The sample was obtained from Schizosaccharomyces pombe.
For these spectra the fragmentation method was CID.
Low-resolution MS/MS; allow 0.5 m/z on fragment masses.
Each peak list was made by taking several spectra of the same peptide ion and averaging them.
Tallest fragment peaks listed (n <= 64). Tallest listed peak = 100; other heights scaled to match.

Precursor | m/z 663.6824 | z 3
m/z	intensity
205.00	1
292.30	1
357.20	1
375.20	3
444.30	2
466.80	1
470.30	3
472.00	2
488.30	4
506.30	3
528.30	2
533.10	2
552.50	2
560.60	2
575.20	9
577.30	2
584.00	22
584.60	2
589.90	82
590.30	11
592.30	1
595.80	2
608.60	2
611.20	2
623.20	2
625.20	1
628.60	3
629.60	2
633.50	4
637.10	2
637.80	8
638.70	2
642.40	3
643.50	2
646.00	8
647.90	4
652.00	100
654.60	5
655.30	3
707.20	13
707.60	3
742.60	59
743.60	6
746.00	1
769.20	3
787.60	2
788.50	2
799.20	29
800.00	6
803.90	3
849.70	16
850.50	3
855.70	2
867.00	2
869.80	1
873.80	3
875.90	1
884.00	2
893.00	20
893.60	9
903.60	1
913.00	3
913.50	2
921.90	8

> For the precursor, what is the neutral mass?
1988.025 Da [(m/z − 1.00728) × 3].

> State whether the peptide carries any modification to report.
No modifications to list.

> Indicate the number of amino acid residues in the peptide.
Length: 18 residues.

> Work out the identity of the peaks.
{"375.20": "b_4-H2O", "488.30": "b_5-H2O", "506.30": "b_5", "589.90": "y_16-H2O 3+", "707.20": "y_12 2+", "742.60": "y_13 2+", "799.20": "y_14 2+", "849.70": "y_15 2+", "893.00": "y_16 2+", "921.90": "b_17 2+ or y_17 2+"}

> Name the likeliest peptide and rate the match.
{"FGSTIAPIVTDVFLHEDK": "very strong"}